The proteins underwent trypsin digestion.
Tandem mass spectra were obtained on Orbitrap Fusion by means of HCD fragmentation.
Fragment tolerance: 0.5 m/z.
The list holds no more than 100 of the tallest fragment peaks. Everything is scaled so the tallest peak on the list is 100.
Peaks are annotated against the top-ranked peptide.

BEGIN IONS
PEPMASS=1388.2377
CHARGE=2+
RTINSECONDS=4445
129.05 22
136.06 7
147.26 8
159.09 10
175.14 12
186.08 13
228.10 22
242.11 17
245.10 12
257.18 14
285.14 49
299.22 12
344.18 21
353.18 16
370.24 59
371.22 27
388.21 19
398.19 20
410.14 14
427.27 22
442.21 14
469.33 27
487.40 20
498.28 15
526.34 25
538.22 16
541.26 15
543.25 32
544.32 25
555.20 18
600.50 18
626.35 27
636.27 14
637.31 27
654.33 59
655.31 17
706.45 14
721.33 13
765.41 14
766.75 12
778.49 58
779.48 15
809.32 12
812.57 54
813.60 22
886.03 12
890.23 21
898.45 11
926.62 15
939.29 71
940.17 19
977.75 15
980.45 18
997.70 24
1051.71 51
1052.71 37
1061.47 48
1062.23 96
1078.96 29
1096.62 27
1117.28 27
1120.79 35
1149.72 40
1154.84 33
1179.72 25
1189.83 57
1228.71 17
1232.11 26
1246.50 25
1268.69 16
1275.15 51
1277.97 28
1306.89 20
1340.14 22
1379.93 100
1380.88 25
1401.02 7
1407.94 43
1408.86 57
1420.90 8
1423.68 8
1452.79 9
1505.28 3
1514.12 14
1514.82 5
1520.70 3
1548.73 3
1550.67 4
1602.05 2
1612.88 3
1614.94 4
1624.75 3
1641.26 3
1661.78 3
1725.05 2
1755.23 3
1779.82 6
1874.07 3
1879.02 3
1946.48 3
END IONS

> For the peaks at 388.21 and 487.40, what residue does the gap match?
The spacing comes out at 99.19. That corresponds to valine (V), residue mass 99.07.

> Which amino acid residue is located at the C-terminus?
K, that is, lysine.

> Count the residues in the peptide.
27 residues long.

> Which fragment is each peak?
mz,ion
147.26,y1
388.21,y3
487.40,y4
778.49,y7
1051.71,y10
1179.72,y11
1452.79,y14
890.23,y17^2
939.29,y18^2
1061.47,y20^2
1189.83,y23^2
1246.50,y24^2
1275.15,y25^2
228.10,b2
285.14,b3
398.19,b4
469.33,b5
526.34,b6
654.33,b7
898.45,b9
997.70,b10
1096.62,b11
1725.05,b17
129.05,y1-18
242.11,y2-18
1548.73,y15-18
1661.78,y16-18
636.27,b7-18
637.31,b7-17
980.45,b10-17
257.18,a3
498.28,a6
626.35,a7
370.24,y3-18 or a4
655.31,b7 iso1
779.48,y7 iso1
1052.71,y10 iso1

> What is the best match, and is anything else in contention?
VQGIAGQPFVVLNSGEKGTDSFGVQIK
Estimated confidence: 0.99